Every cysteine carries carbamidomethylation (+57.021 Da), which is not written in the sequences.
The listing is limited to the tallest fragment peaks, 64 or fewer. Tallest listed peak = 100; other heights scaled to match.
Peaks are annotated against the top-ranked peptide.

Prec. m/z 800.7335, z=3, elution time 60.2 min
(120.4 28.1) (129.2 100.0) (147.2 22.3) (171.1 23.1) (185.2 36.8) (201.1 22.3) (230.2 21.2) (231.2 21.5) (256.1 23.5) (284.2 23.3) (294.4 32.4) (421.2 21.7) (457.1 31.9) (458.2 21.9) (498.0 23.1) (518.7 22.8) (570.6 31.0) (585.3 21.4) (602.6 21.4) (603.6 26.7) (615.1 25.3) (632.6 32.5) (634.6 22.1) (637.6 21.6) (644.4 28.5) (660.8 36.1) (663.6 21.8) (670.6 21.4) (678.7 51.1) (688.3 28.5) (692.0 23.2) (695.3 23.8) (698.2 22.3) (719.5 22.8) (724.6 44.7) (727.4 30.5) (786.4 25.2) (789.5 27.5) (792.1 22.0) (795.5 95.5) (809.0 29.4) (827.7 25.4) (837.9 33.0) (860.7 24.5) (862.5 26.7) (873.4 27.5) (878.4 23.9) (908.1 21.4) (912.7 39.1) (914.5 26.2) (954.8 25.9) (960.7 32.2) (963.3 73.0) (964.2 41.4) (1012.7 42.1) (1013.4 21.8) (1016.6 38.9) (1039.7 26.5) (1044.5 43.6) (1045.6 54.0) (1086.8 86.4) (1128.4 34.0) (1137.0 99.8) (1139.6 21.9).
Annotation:
147.2,y1 +K
294.4,y2 +F
457.1,y3 +Y
585.3,y4 +Q
727.4,y6 +AA
1044.5,y8 +MW
719.5,y11²⁺ +QHQ
912.7,y15²⁺
1012.7,y17²⁺ +VT
724.6,y18³⁺ +F
1137.0,y19²⁺ +T
230.2,b2 +KT
615.1,b11²⁺
837.9,b14²⁺ +QMW
873.4,b15²⁺ +A
129.2,y1-H2O
789.5,b7-H2O
678.7,b12²⁺ or b6
963.3,y16²⁺ or b9
Putative IDs: {"KTFVTTEVGQHQMWAAQYFK": "99%"}
Mods: none; Theoretical neutral mass: 2399.1732 Da; Mass error: +2.3 ppm; Bonds covered: 13 of 19; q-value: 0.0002; Order not fixed by the main ion series: V4-T5, T6-G9, Q10-H11, M13-W14

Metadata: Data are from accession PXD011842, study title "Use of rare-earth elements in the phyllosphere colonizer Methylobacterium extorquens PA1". The sample material stems from Methylorubrum extorquens PA1. Proteolysis was carried out with trypsin. Fragmentation was carried out by HCD, with Orbitrap Fusion as the instrument. Fragment masses are of low resolution, good to about 0.5 m/z.